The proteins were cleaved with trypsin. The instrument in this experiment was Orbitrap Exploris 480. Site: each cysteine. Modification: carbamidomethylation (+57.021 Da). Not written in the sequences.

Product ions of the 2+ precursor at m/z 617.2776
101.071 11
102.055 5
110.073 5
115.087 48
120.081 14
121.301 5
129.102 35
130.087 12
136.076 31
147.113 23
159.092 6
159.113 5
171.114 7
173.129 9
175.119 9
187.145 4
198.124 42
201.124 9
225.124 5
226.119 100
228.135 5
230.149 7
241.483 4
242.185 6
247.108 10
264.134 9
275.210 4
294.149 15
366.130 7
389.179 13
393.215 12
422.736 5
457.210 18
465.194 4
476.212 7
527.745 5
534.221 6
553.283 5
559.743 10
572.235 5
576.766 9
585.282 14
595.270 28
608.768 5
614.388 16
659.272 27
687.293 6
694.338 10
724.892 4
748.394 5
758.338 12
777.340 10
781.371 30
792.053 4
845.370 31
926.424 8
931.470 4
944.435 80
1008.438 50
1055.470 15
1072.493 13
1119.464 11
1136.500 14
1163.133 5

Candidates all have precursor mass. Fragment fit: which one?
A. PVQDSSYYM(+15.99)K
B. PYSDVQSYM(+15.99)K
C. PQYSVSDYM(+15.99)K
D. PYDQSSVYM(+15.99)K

Which one? C, PQYSVSDYM(+15.99)K. Matched b and y fragment ions: 5 for A, 5 for B, 13 for C and 5 for D.

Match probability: 99%
What each peak is:
101.071 Q immonium
129.102 y1-H2O
130.087 y1-NH3
136.076 Y immonium
147.113 y1
198.124 a2
226.119 b2
230.149 y2-CH4SO
294.149 y2
366.130 internal-SDY
389.179 b3
393.215 y3-CH4SO
457.210 y3
465.194 internal-VSDY
476.212 b4
559.743 y9-H2O^2+
572.235 y4
595.270 y5-CH4SO
608.768 prec-NH3^2+
659.272 y5
694.338 y6-CH4SO
758.338 y6
777.340 b7
781.371 y7-CH4SO
845.370 y7
944.435 y8-CH4SO
1008.438 y8
1072.493 y9-CH4SO
1119.464 y9-NH3
1136.500 y9